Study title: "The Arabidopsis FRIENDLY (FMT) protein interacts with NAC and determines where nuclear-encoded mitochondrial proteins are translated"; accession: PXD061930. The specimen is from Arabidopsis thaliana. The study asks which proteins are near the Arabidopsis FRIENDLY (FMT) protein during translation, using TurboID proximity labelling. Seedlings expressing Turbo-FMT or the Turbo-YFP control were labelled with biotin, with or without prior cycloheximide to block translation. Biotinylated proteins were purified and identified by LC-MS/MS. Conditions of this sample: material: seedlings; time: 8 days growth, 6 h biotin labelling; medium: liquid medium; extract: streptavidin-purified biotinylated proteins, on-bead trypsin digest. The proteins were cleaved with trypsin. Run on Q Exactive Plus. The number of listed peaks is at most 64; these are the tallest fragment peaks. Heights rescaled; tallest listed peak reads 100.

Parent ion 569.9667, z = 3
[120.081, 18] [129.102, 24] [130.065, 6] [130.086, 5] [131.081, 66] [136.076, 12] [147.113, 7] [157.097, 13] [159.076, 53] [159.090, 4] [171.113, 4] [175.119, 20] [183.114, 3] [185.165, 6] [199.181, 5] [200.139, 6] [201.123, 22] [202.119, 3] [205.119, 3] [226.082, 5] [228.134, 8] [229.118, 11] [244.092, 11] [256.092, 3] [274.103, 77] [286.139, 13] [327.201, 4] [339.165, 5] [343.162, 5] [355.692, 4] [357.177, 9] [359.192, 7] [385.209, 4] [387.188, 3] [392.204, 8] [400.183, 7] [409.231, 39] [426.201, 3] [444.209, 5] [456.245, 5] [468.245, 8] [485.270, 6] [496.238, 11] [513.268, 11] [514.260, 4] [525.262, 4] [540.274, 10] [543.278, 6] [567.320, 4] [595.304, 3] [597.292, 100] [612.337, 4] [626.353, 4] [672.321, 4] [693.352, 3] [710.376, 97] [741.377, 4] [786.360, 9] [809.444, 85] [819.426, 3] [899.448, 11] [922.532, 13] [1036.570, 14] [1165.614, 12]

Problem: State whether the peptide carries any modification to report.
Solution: Negative.

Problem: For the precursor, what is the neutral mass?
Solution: The neutral mass is 1706.878 Da, from (m/z − 1.00728) × 3.

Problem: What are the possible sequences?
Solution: SADLGVENIVIGMPHR (prob. 0.99)

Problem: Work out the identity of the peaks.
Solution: 597.29 y5, 710.38 y6, 809.44 y7, 274.10 b3, 131.08 a2, 159.08 b2, 409.23 y3, 129.10 int GV-CO, 201.12 int DL-CO, 175.12 y1, 1036.57 y9, 286.14 int DLG, 922.53 y8, 157.10 int GV, 1165.61 y10, 244.09 int EN, 229.12 int DL, 899.45 b9, 540.27 y4, 786.36 b8, 357.18 int ENI, 228.13 int NI, 392.20 y3-NH3, 400.18 int GVEN, 359.19 a4, 543.28 b6, 200.14 int NI-CO, 226.08 int EN-H2O, 343.16 int VEN, 444.21 b5, 456.25 int VENI, 339.17 int ENI-H2O, 672.32 b7, 385.21 int DLGV, 355.69 y6++, 327.20 int NIV, 171.11 int LG, 525.26 b6-H2O, 387.19 b4, 256.09 b3-H2O, 426.20 b5-H2O, 693.35 y6-NH3, 205.12 y3++

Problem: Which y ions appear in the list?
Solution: y1, y3, y4, y5, y6, y7, y8, y9 and y10.

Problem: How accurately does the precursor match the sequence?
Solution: Error in ppm: +0.5 (calculated m/z 569.9664).

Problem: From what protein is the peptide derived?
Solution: 2-oxoglutarate dehydrogenase, mitochondrial (AT9943_LOCUS23167, A0A7G2FPY4), residues 285 to 300; it is shared, with other genes numbering 4.